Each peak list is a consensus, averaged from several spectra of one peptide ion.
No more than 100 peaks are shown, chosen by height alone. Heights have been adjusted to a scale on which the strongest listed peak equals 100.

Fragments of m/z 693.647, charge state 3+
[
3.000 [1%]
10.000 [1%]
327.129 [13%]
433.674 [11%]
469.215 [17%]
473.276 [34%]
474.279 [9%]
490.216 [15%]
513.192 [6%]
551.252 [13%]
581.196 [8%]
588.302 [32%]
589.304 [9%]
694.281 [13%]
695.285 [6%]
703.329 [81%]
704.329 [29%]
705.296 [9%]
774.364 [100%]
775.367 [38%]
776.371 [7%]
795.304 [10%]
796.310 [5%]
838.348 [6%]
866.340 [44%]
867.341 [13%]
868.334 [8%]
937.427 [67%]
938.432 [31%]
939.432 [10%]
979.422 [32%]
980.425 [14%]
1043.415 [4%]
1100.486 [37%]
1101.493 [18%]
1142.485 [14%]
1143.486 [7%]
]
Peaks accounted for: 473.276 [y5], 588.302 [y6], 703.329 [y7], 774.364 [y8], 937.427 [y9], 469.215 [y9^2+], 1100.486 [y10], 795.304 [b6], 866.340 [b7], 979.422 [b8], 1142.485 [b9], 838.348 [a7], 327.129 [int(YY)], 513.192 [int(YYAD)], 474.279 [y5 iso1], 589.304 [y6 iso1], 704.329 [y7 iso1], 775.367 [y8 iso1], 776.371 [y8 iso2], 796.310 [b6 iso1], 867.341 [b7 iso1], 868.334 [b7 iso2], 938.432 [y9 iso1], 939.432 [y9 iso2], 980.425 [b8 iso1], 1101.493 [y10 iso1], 1143.486 [b9 iso1]
Sequence: WVADYC(cam)AIYYADDGAVAR [strong]
Modifications: carbamidomethylation on C6
Chemical formula: C94H131N23O29S
Calculated mass: 2077.9204 Da
Explained intensity: 90%
Backbone bonds with an ion: 8 of 17
Residues whose order the peaks leave open: W1-C6, G14-R18

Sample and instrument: Biological source: Zea mays. Fragmentation method: CID.